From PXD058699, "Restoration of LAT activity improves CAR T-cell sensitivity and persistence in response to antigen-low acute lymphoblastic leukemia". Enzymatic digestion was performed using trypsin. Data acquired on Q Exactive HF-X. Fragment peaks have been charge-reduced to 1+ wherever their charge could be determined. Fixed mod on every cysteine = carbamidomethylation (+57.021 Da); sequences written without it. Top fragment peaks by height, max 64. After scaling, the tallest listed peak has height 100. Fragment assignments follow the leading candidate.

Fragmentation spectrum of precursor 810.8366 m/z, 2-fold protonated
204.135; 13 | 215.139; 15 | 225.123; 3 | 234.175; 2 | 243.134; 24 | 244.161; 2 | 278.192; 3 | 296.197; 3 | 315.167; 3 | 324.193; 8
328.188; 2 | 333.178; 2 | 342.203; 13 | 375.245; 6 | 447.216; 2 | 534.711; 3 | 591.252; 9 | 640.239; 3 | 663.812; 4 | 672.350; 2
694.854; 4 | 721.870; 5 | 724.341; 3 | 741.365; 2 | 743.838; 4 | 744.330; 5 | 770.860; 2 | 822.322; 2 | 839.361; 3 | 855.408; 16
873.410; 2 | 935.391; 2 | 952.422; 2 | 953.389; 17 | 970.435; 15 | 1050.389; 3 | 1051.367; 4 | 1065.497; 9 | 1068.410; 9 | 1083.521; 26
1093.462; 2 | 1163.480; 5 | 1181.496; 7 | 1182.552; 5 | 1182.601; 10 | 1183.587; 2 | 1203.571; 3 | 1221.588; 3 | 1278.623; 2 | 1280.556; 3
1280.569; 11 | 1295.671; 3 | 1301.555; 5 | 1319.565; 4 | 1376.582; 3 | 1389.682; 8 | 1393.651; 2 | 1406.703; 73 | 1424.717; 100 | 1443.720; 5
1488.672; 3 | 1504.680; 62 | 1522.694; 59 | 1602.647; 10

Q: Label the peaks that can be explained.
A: y2 at 204.135 | y3 at 333.178 | y4 at 447.216 | y8 at 1051.367 | y10++ at 640.239 | b2 at 243.134 | b3 at 342.203 | y3-H2O at 315.167 | y6-H3PO4 at 672.350 | y8-H3PO4 at 953.389 | y9-H3PO4 at 1068.410 | y9-H3PO4++ at 534.711 | y10-H3PO4 at 1181.496 | y10-H3PO4++ at 591.252 | y11-H3PO4 at 1280.569 | y12-H3PO4 at 1393.651 | b2-H2O at 225.123 | b3-H2O at 324.193 | b11-H3PO4 at 1319.565 | b12-H3PO4 at 1376.582 | a2 at 215.139 | internal VLD at 328.188

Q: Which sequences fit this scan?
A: ELVLDNS(+79.97)RS(+79.97)NEGK, confident

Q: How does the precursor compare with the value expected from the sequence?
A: Against the calculated m/z of 810.8370, the error is -0.4 ppm.